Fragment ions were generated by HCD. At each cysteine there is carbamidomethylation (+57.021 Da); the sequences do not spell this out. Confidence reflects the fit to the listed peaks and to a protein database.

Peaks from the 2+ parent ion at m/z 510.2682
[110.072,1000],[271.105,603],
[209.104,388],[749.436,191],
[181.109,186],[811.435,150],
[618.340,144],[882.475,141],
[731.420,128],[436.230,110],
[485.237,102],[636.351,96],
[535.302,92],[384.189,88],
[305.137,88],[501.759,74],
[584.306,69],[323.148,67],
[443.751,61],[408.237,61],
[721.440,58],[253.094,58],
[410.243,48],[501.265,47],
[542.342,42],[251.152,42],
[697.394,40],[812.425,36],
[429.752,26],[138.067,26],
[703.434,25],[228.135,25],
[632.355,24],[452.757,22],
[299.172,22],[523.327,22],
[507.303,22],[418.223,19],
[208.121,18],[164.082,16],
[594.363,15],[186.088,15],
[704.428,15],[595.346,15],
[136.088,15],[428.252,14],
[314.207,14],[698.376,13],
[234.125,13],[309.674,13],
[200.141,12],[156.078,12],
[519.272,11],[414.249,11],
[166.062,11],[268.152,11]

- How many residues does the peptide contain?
  The peptide is 9 residues long.

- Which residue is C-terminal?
  Aspartate, symbol D.

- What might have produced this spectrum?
    HANIVTLHD: 99%

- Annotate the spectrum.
  110.072 H immonium; 181.109 a2; 186.088 internal AN; 200.141 internal NI-CO; 209.104 b2; 228.135 internal NI; 251.152 internal LH; 253.094 y2-H2O; 268.152 b5 2+; 271.105 y2; 299.172 internal ANI; 305.137 b3-H2O; 309.674 b6-H2O 2+; 314.207 internal IVT; 323.148 b3; 384.189 y3; 408.237 a4; 418.223 b4-H2O; 428.252 internal NIVT; 436.230 b4; 443.751 b8 2+; 485.237 y4; 501.265 parent-H2O 2+; 501.759 parent-NH3 2+; 507.303 a5; 535.302 b5; 584.306 y5; 618.340 b6-H2O; 636.351 b6; 697.394 y6; 721.440 a7; 731.420 b7-H2O; 749.436 b7; 811.435 y7; 882.475 y8

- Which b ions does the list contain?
  b2, b3, b4, b5, b6, b7 and b8.

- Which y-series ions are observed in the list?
  y2, y3, y4, y5, y6, y7 and y8.

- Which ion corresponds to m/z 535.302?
  m/z 535.302 = b5; the first 5 residues (HANIV), charge 1+.

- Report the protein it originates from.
  Cyclin-dependent kinase 18 (CDK18, Q07002), residues 199 to 207 (not unique: other genes encoding it, 2).